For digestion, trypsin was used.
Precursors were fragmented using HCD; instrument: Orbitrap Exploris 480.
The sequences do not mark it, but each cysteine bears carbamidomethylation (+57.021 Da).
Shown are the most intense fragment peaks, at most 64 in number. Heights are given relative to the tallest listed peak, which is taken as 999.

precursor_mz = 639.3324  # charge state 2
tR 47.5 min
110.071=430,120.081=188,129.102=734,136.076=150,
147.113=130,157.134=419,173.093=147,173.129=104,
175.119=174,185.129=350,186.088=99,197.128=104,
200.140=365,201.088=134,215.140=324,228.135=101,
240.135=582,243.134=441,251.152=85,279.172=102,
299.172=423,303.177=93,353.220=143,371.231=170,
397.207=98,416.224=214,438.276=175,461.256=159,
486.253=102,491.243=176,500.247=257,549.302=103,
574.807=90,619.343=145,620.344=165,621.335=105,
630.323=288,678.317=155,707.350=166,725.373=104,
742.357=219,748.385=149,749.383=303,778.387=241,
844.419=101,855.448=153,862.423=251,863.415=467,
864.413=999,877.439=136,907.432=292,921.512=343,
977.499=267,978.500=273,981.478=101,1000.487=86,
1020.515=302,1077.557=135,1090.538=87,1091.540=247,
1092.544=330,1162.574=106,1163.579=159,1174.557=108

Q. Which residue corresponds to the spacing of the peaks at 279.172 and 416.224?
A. The distance between the peaks is 137.052, which fits the residue mass of histidine (H), 137.059.

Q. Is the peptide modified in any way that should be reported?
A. No modifications to list.

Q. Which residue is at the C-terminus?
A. That is phenylalanine (F).

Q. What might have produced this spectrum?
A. EKLEAYQHLF (99%)

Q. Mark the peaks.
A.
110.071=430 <imm H>,120.081=188 <imm F>,129.102=734 <unknown>,136.076=150 <imm Y>,
147.113=130 <unknown>,157.134=419 <unknown>,173.093=147 <unknown>,173.129=104 <unknown>,
175.119=174 <unknown>,185.129=350 <unknown>,186.088=99 <unknown>,197.128=104 <unknown>,
200.140=365 <unknown>,201.088=134 <unknown>,215.140=324 <unknown>,228.135=101 <unknown>,
240.135=582 <b2-H2O>,243.134=441 <unknown>,251.152=85 <unknown>,279.172=102 <y2>,
299.172=423 <unknown>,303.177=93 <unknown>,353.220=143 <b3-H2O>,371.231=170 <b3>,
397.207=98 <unknown>,416.224=214 <y3>,438.276=175 <unknown>,461.256=159 <unknown>,
486.253=102 <unknown>,491.243=176 <b8-H2O++>,500.247=257 <b8++>,549.302=103 <unknown>,
574.807=90 <y9++>,619.343=145 <unknown>,620.344=165 <unknown>,621.335=105 <unknown>,
630.323=288 <precursor-H2O++>,678.317=155 <unknown>,707.350=166 <y5>,725.373=104 <unknown>,
742.357=219 <unknown>,748.385=149 <unknown>,749.383=303 <unknown>,778.387=241 <y6>,
844.419=101 <b7-H2O>,855.448=153 <unknown>,862.423=251 <b7>,863.415=467 <unknown>,
864.413=999 <unknown>,877.439=136 <unknown>,907.432=292 <y7>,921.512=343 <unknown>,
977.499=267 <unknown>,978.500=273 <unknown>,981.478=101 <b8-H2O>,1000.487=86 <unknown>,
1020.515=302 <y8>,1077.557=135 <unknown>,1090.538=87 <unknown>,1091.540=247 <unknown>,
1092.544=330 <unknown>,1162.574=106 <unknown>,1163.579=159 <unknown>,1174.557=108 <unknown>

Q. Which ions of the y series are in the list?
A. y2, y3, y5, y6, y7, y8 and y9.

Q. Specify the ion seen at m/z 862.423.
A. m/z 862.423 corresponds to b7, i.e. the first 7 residues (EKLEAYQ), charge 1+.

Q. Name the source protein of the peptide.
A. Ras GTPase-activating-like protein IQGAP1 (Iqgap1, Q9JKF1), residues 967 to 976.